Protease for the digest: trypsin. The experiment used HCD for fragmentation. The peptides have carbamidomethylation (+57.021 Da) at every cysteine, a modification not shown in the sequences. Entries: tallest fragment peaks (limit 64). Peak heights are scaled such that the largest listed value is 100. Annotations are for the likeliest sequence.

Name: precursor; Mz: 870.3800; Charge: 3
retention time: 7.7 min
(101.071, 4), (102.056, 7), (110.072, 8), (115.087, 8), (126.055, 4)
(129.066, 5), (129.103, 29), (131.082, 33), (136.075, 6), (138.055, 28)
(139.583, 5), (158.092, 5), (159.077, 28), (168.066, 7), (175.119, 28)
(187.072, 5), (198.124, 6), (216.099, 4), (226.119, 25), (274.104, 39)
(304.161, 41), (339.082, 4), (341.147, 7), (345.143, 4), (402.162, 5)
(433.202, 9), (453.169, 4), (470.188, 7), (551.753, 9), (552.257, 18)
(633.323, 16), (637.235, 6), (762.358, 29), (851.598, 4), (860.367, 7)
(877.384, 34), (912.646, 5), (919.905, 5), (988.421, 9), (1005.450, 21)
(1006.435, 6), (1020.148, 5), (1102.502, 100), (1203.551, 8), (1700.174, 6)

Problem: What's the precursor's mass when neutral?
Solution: The expression (m/z − 1.00728) × 3 evaluates to 2608.118 Da.

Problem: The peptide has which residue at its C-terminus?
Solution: Arginine, symbol R.

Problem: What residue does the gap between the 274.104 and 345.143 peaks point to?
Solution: They sit 71.039 apart, and that matches alanine (A) (residue mass 71.037).

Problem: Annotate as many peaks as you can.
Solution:
- 175.119: y(1) +R
- 304.161: y(2) +E
- 433.202: y(3) +E
- 633.323: y(5) +TV
- 762.358: y(6) +E
- 877.384: y(7) +D
- 1005.450: y(8) +Q
- 1102.502: y(9) +P
- 551.753: y(9)++
- 1203.551: y(10) +T
- 159.077: b(2) +SA
- 274.104: b(3) +D
- 345.143: b(4) +A
- 402.162: b(5) +G
- 860.367: b(9)
- 158.092: y(1)-NH3
- 988.421: y(8)-NH3
- 131.082: a(2)
- 129.066: internal-AG
- 187.072: internal-AD
- 198.124: internal-PQ-CO
- 216.099: internal-SQ
- 226.119: internal-PQ
- 341.147: internal-PQD
- 470.188: internal-PQDE
- 101.071: imm Q
- 102.056: imm E

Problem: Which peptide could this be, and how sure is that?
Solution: SADAGSQKDSDDSAATPQDETVEER
Conf.: 90%
Alternatives: none

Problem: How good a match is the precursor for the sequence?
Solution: The mass error is +6.6 ppm, as the calculated m/z is 870.3742.

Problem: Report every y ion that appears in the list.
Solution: y1, y2, y3, y5, y6, y7, y8, y9 and y10.

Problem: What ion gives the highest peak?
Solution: The peak at m/z 1102.502 comes from y(9), that is, the last 9 residues (PQDETVEER), charge 1+.

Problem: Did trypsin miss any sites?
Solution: Cleavage was missed after K8, for a total of 1.